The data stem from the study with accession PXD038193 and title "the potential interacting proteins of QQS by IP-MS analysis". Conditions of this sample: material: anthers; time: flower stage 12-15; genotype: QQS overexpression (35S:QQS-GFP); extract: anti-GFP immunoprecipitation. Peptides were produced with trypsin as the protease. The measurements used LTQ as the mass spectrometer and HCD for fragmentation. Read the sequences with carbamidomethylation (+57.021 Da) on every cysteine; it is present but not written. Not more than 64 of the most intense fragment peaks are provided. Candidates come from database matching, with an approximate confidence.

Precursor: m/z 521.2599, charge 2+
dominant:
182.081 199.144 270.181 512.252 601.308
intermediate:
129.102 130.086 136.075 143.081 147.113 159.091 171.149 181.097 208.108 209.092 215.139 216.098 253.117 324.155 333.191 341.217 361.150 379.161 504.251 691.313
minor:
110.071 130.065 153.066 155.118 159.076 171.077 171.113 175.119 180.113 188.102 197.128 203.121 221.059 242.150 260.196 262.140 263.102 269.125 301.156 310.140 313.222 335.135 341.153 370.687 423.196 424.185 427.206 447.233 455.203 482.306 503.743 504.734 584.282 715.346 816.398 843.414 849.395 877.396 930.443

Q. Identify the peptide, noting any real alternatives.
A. QPTNPGNWK
Estimated probability: 99%
Alternatives: none

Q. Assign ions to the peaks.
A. 129.102 (y1-18); 130.086 (y1-17); 147.113 (y1); 159.091 (immonium W); 188.102 (int. TN-28); 208.108 (b2-18); 209.092 (b2-17); 216.098 (int. TN); 269.125 (int. NPG); 301.156 (y5(2+)); 310.140 (b3-17); 333.191 (y2); 423.196 (b4-18); 424.185 (b4-17); 447.233 (y3); 455.203 (int. PGNW); 504.251 (y4); 512.252 (precursor-18(2+)); 584.282 (y5-17); 601.308 (y5); 691.313 (b7-18); 715.346 (y6); 816.398 (y7); 877.396 (b8-18)